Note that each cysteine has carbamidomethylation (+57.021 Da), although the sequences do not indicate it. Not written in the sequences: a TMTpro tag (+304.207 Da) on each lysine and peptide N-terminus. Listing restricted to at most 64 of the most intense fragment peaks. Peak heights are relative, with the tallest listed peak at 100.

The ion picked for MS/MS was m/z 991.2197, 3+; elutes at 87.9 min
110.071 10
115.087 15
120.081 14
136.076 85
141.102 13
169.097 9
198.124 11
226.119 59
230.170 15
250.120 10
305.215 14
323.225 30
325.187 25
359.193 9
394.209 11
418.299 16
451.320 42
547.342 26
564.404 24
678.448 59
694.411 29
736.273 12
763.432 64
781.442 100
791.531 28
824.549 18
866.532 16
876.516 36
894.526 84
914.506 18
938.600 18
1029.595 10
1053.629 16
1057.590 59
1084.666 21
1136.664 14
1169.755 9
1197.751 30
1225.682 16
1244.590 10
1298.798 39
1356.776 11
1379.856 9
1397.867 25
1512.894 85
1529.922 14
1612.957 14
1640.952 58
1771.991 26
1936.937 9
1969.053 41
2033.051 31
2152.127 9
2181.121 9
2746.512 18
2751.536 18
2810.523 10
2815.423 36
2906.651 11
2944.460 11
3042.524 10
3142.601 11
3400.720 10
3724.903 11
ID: SKPYLTVDQMM[Oxidation]DFINLK
Estimated confidence: highly likely
Other candidates: SKPYLTVDQM[Oxidation]MDFINLK [less likely]
Same sequence; the site is what is uncertain.
Elemental formula: C116[13C]21H222N24[15N]6O37S2
Calculated monoisotopic mass: 2970.6380 Da
Precursor error: -0.3 ppm
Protein match: 1-phosphatidylinositol 4,5-bisphosphate phosphodiesterase beta-1 (Plcb1, P10687)
Species: Rattus norvegicus
Observed mass: 2970.637 Da
Residues whose order the peaks leave open: S1-K2, P3-Y4
Annotated peaks (top candidate):
y1: 451.320
y2: 564.404
y3: 678.448
y4: 791.531
y5: 938.600
y6: 1053.629
b2: 824.549
b4: 1084.666
b5: 1197.751
b6: 1298.798
b7: 1397.867
b8: 1512.894
b9: 1640.952
b10: 1771.991
b13: 2181.121
y7-64: 1136.664
y14-18: 2033.051
b7-18: 1379.856
a5: 1169.755
a9: 1612.957
F immonium: 120.081
Y immonium: 136.076
whole tag: 305.215

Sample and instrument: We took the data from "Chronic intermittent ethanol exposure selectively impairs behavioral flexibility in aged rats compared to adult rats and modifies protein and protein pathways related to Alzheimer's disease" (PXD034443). Organism(s): Rattus norvegicus. Sample details: material: hippocampus; time: young adult (8 weeks old at start); tmt mix: ethanol gavage and water gavage rats; fraction: 14. The proteins had been digested by trypsin. The spectra were recorded on Q Exactive HF.